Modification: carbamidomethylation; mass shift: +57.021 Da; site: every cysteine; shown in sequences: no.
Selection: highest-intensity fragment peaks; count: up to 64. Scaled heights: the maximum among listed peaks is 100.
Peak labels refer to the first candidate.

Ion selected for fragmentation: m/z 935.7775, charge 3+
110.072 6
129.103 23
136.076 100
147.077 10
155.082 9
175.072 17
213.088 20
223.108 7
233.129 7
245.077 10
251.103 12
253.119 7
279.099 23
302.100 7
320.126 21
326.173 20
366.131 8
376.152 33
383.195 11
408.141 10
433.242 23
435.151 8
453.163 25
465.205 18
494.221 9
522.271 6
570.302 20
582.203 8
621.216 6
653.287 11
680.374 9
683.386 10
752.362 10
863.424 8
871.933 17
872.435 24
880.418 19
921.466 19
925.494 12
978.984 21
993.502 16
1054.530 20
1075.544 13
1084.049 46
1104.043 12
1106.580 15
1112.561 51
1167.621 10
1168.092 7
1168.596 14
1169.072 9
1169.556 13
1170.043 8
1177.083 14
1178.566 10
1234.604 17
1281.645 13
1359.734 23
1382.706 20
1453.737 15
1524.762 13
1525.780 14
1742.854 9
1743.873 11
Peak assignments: 433.242 = y4; 570.302 = y5 +H; 683.386 = y6 +L; 925.494 = y8 +NQ; 1054.530 = y9 +E; 1167.621 = y10 +L; 1382.706 = y12 +TN; 1453.737 = y13 +A; 1742.854 = y16 +SMA; 871.933 = y16²⁺; 921.466 = y17²⁺ +V; 978.984 = y18²⁺ +D; 1084.049 = y20²⁺ +PL; 1112.561 = y21²⁺ +G; 1177.083 = y22²⁺ +E; 1234.604 = y23²⁺ +D; 175.072 = b2 +SS; 453.163 = b4 +YD; 582.203 = b5 +E; 129.103 = y1-H2O; 863.424 = y16-NH3²⁺; 1075.544 = y20-NH3²⁺; 1104.043 = y21-NH3²⁺; 320.126 = b3-H2O; 435.151 = b4-H2O; 621.216 = b6-H2O; 147.077 = a2; 155.082 = internal-GP; 223.108 = internal-SY-CO; 245.077 = internal-DE; 251.103 = internal-SY; 279.099 = internal-YD; 302.100 = internal-DEG; 326.173 = internal-PLD; 366.131 = internal-SYD; 383.195 = internal-GPLD; 408.141 = internal-YDE; 110.072 = immonium H; 136.076 = immonium Y; 872.435 = y16²⁺ isotope
Match: SSYDEGPLDVSMAATNLENQLHSAQK
Confidence: 99%
Alternatives: none close
Modified residues: none
Precursor error: +6.5 ppm
Matched intensity: 69%
Protein match: Coiled-coil domain-containing protein 92 (CCDC92, Q53HC0)
Position in protein: 7-32
Precursor neutral mass: 2804.311 Da
Residues the ladder does not order: P7-L8, S11-A13, T15-N16, N19-Q20, S23-K26

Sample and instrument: Sampled organism(s): Homo sapiens. Fragmentation by HCD.